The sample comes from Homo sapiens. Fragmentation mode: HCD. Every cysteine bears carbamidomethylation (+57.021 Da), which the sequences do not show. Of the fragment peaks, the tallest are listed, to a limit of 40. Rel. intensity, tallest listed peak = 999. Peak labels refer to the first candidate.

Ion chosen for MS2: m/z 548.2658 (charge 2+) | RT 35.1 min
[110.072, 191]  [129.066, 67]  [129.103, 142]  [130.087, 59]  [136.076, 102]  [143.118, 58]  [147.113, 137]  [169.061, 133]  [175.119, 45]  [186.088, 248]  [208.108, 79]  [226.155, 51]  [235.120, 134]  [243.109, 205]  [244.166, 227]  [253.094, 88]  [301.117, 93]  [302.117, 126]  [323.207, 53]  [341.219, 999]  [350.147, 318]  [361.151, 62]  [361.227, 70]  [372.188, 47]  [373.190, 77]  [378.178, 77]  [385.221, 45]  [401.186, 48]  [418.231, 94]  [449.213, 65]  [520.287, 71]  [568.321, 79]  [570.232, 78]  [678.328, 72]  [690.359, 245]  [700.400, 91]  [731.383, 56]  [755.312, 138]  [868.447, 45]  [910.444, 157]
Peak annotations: 147.113 y1, 244.166 y2, 341.219 y3, 690.359 y6, 910.444 y8, 186.088 b2, 243.109 b3, 755.312 b7, 129.103 y1-18, 130.087 y1-17, 226.155 y2-18, 323.207 y3-18, 169.061 b2-17, 235.120 PH internal, 253.094 HD internal, 350.147 PHD internal, 110.072 imm(H), 136.076 imm(Y)
Leading candidate: GQGYPHDPPK (prob. 99%)
Modified residues: none
Elemental formula: C49H70N14O15
Mass error: +2.3 ppm
Backbone bonds with an ion: 6 of 9
Protein match: NEDD8-conjugating enzyme Ubc12 (UBE2M, P61081)
Position in protein: 83-92
Species: Homo sapiens
Precursor neutral mass: 1094.517 Da